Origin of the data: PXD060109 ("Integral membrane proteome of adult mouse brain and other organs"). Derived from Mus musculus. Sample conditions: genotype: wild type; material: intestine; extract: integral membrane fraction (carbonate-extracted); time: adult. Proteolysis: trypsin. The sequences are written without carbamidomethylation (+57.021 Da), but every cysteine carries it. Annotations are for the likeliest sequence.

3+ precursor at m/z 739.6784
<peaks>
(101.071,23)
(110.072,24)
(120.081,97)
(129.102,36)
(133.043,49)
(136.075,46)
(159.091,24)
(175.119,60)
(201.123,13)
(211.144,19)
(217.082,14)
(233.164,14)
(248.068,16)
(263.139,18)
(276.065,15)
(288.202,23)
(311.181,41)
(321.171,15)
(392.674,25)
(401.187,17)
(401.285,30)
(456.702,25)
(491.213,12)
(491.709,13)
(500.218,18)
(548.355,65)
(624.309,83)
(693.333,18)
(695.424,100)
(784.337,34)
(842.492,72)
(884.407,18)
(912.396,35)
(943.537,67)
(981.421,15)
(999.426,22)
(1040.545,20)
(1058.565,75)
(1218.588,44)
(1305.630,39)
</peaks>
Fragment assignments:
ion	m/z
y1	175.119
y2	288.202
y3	401.285
y4	548.355
y5	695.424
y6	842.492
y7	943.537
y8	1058.565
y9	1218.588
y10	1305.630
b3	311.181
b6	624.309
b7	784.337
b7^2	392.674
b8	912.396
b8^2	456.702
b9	999.426
b9^2	500.218
y8-H2O	1040.545
b9-H2O	981.421
b9-H2O^2	491.213
b9-NH3^2	491.709
a8	884.407
internal TD	217.082
internal SC	248.068
internal DC	276.065
imm Q	101.071
imm F	120.081
imm C(cam)	133.043
ID: GPRPTDCQSCDTFFFLLR
ID confidence: 99%
Alternatives: none close
Mods: only the fixed ones; Chemical formula: C97H145N27O29S2; Monoisotopic mass: 2216.0143 Da; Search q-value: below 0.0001; Source protein: Proprotein convertase subtilisin/kexin type 5 (Pcsk5, Q04592); Protein's organism: Mus musculus; Order taken from the database: G1-R3, P4-D6